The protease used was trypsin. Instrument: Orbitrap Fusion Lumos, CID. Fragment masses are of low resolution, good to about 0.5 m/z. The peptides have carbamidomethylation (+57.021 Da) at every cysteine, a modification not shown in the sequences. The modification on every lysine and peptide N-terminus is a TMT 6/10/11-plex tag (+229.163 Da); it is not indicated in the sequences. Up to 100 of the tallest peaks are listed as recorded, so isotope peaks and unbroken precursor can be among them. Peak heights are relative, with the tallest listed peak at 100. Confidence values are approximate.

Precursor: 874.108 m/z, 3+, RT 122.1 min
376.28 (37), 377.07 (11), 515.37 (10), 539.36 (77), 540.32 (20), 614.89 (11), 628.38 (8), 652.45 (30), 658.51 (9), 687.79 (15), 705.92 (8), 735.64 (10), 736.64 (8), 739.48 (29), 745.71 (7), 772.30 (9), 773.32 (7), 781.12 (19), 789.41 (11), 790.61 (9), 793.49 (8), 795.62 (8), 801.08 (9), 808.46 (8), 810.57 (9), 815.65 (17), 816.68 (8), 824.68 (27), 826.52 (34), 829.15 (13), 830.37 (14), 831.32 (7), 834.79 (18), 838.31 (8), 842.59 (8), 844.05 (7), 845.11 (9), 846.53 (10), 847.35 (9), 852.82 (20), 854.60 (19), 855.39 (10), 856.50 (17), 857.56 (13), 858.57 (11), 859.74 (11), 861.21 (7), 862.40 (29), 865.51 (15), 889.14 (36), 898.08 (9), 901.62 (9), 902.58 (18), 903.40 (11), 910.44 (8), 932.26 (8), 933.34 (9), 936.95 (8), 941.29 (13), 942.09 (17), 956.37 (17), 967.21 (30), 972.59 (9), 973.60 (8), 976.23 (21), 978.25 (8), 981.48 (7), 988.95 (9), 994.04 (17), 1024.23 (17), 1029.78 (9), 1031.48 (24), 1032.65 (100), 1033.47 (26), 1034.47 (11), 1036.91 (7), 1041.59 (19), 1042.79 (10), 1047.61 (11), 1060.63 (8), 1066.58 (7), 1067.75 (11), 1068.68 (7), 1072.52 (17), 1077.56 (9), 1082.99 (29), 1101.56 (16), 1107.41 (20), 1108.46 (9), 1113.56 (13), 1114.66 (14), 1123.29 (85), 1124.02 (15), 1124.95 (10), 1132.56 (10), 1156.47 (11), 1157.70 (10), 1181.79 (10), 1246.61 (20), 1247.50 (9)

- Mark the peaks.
  y1 +K = 376.28, y2 +Y = 539.36, y3 +L = 652.45, y4 +S = 739.48, y5 +S = 826.52, y7 +SF = 1060.63, y14++ = 795.62, b5 = 789.41, b6 +L = 902.58, b7 +E = 1031.48, b14++ = 781.12, b15++ +S = 824.68, b16++ +F = 898.08, b19++ +SSL = 1041.59, b20++ +Y = 1123.29, y5-H2O = 808.46, b16-H2O++ = 889.14, b19-H2O++ = 1032.65, y11++ or b12++ = 687.79, b10 or y9 = 1246.61, y2 M+1 = 540.32, b6 M+1 = 903.40

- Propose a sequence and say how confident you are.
  GNWAMLEGSAGADASFSSLYK (0.99)

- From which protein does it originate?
  tRNA (guanine-N(7)-)-methyltransferase non-catalytic subunit WDR4 (WDR4, P57081), residues 342 to 362.

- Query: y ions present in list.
  y1, y2, y3, y4, y5, y7 and y14.

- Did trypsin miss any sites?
  The peptide contains none.